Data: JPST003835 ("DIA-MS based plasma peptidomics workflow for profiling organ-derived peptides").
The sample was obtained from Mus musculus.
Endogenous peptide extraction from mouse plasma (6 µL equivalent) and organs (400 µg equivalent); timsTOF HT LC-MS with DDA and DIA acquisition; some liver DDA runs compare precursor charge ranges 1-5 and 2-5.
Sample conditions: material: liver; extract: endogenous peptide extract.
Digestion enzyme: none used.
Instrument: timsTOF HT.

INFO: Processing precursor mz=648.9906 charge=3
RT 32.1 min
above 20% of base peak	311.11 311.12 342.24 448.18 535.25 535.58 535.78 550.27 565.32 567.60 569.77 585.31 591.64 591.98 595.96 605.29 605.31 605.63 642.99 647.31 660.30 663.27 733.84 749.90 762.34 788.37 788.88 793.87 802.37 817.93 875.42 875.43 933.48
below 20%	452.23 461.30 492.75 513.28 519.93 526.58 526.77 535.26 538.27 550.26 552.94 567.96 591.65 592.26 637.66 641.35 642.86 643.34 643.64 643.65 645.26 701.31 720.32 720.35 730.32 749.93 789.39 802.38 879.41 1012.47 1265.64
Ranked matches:
  (+42.01)-MHHQSVLHSGYFHPLL 99%
Elemental formula: C90H129N25O22S
Monoisotopic mass: 1943.9465 Da
Share of listed intensity explained: 38%
Bonds covered: 10 of 15
Species: Mus musculus
Residues whose order the peaks leave open: M1-H2, Q4-S5, G10-Y11, P14-L16
Matched peaks: b2 at 311.11, y3 at 342.24, b3 at 448.18, y9-H2O^2+ at 526.77, y9^2+ at 535.78, b9^2+ at 550.26, b10-H2O^2+ at 569.77, p-H2O^3+ at 642.99, b5-H2O at 645.26, b11^2+ at 660.30, b5 at 663.27, b12^2+ at 733.84, b6 at 762.34, b13^2+ at 802.37, y14^2+ at 817.93, b7 at 875.42, y8 at 933.48, b8 at 1012.47